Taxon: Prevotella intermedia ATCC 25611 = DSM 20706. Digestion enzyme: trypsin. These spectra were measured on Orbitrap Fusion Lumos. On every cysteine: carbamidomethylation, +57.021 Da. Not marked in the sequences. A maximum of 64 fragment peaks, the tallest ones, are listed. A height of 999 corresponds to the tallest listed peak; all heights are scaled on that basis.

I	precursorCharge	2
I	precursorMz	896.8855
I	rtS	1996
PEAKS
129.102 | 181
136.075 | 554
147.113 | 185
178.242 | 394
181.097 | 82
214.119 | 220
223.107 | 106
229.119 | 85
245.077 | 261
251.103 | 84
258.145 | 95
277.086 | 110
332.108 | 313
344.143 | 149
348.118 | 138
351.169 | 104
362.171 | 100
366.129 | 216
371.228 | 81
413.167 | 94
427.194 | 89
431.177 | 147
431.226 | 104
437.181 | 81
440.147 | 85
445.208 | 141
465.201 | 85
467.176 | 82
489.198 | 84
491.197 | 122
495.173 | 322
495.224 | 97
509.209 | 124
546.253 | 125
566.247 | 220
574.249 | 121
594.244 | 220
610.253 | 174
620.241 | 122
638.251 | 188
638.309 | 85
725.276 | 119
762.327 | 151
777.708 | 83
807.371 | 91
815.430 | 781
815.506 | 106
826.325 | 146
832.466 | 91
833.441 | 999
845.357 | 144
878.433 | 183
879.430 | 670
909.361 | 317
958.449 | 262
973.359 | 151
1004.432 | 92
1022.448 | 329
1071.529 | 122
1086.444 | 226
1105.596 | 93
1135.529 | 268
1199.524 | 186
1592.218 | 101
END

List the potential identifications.
YSDEVIIM[Oxidation]TDDGSM[Oxidation]GK (99%)

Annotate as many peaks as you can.
136.075 [imm Y], 1022.448 [y10-CH4SO], 495.173 [b4], 909.361 [y9-CH4SO], 332.108 [int(SDE)], 1135.529 [y11-CH4SO], 1086.444 [y10], 594.244 [b5], 566.247 [a5], 366.129 [b3], 1199.524 [y11], 147.113 [y1], 129.102 [y1-H2O], 610.253 [y6], 973.359 [y9], 762.327 [y8-CH4SO], 344.143 [int(DEV)], 431.177 [int(SDEV)], 826.325 [y8], 348.118 [b3-H2O], 546.253 [y6-CH4SO], 725.276 [y7], 223.107 [a2], 351.169 [y3], 431.226 [y5-CH4SO], 495.224 [y5], 251.103 [b2], 467.176 [a4]

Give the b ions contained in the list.
b2, b3, b4 and b5.